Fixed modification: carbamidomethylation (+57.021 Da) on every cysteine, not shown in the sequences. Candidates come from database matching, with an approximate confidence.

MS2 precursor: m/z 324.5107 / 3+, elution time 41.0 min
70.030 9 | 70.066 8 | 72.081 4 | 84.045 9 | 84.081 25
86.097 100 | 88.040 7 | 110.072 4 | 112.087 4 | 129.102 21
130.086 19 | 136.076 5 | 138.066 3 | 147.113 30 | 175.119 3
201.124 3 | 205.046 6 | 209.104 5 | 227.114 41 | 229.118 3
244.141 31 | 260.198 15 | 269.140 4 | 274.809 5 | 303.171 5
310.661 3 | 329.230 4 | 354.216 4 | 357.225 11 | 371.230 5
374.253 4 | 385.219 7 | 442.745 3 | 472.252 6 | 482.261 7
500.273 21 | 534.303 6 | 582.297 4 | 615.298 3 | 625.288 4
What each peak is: 86.097 [immonium L/I], 227.114 [b2-NH3], 244.141 [b2], 147.113 [y1], 84.081 [immonium K-NH3], 500.273 [y4], 129.102 [y1-H2O], 130.086 [y1-NH3], 260.198 [y2], 357.225 [b3], 84.045 [immonium E-H2O], 482.261 [y4-H2O], 385.219 [internal RLD], 88.040 [immonium D], 472.252 [b4], 371.230 [y3-H2O], 329.230 [a3], 112.087 [immonium R-NH3], 229.118 [internal LD], 442.745 [y7^2], 615.298 [y5], 201.124 [internal LD-CO]
Candidate sequences:
  SRLDQ(-17.03)ELK | moderate

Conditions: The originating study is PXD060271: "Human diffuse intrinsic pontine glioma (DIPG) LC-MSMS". Organism: Homo sapiens. Sample details: material: cells; extract: anti-Flag immunoprecipitation. Proteolysis was carried out with trypsin. Recorded with HCD fragmentation (instrument: Q Exactive HF).